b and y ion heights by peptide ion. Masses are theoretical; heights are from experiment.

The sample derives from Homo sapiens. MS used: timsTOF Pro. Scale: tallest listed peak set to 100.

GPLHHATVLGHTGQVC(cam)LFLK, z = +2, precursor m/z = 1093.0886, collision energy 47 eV
m/z 405.224 intensiteit 64 = b4
m/z 542.283 intensiteit 48 = b5
m/z 613.320 intensiteit 31 = b6
m/z 680.380 intensiteit 84 = y5
m/z 926.521 intensiteit 48 = b9
m/z 964.528 intensiteit 75 = y8
m/z 1572.857 intensiteit 100 = y14

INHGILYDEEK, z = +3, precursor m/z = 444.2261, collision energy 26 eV
m/z 276.155 intensiteit 32 = y2
m/z 365.193 intensiteit 63 = b3
m/z 405.198 intensiteit 32 = y3
m/z 422.215 intensiteit 70 = b4
m/z 520.225 intensiteit 100 = y4
m/z 535.299 intensiteit 44 = b5
m/z 552.272 intensiteit 28 = y9++
m/z 648.383 intensiteit 21 = b6
m/z 683.288 intensiteit 69 = y5
m/z 796.372 intensiteit 12 = y6
m/z 966.478 intensiteit 13 = y8

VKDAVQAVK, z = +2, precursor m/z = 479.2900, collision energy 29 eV
m/z 228.171 intensiteit 49 = b2
m/z 414.235 intensiteit 55 = b4
m/z 445.277 intensiteit 30 = y4
m/z 513.303 intensiteit 59 = b5
m/z 544.345 intensiteit 54 = y5
m/z 615.382 intensiteit 40 = y6
m/z 641.362 intensiteit 28 = b6
m/z 712.399 intensiteit 100 = b7
m/z 730.409 intensiteit 95 = y7
m/z 858.504 intensiteit 28 = y8

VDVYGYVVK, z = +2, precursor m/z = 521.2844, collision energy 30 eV
m/z 246.181 intensiteit 35 = y2
m/z 314.171 intensiteit 27 = b3
m/z 345.250 intensiteit 22 = y3
m/z 508.313 intensiteit 15 = y4
m/z 534.256 intensiteit 17 = b5
m/z 565.334 intensiteit 68 = y5
m/z 697.319 intensiteit 21 = b6
m/z 728.398 intensiteit 56 = y6
m/z 796.388 intensiteit 30 = b7
m/z 827.466 intensiteit 64 = y7
m/z 942.493 intensiteit 100 = y8